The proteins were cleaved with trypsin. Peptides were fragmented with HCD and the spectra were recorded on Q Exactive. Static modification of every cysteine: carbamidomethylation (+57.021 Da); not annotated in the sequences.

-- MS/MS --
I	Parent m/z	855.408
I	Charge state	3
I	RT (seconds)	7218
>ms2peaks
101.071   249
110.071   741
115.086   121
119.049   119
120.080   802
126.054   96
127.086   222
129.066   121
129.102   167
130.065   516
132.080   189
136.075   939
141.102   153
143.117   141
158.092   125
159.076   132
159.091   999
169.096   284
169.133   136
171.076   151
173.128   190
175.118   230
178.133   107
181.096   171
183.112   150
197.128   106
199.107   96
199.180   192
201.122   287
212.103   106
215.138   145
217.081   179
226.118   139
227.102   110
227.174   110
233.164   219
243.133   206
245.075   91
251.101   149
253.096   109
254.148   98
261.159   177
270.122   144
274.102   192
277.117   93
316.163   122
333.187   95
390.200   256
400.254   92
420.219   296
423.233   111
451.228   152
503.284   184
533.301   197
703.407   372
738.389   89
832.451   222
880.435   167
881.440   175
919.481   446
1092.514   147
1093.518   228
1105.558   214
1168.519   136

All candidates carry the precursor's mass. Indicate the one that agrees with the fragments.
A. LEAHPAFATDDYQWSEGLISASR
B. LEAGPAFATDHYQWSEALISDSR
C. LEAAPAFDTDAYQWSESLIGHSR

It's A: LEAHPAFATDDYQWSEGLISASR. Compare the matched b and y ions: 12 for A, 2 for B and 2 for C.

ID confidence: confident
Ions assigned:
y1 175.118
y3 333.187
y4 420.219
y5 533.301
y7 703.407
y8 832.451
y9 919.481
y10 1105.558
b2 243.133
b4 451.228
b4++ 226.118
b11 1168.519
y1-NH3 158.092
y3-NH3 316.163
a2 215.138
a4 423.233
internal-PA-CO 141.102
internal-SA 159.076
internal-PA 169.096
internal-IS-CO 173.128
internal-IS-H2O 183.112
internal-LI-CO 199.180
internal-IS 201.122
internal-TD 217.081
internal-LI 227.174
internal-SEG 274.102
Imm-Q 101.071
Imm-H 110.071
Imm-F 120.080
Imm-Y 136.075
Imm-W 159.091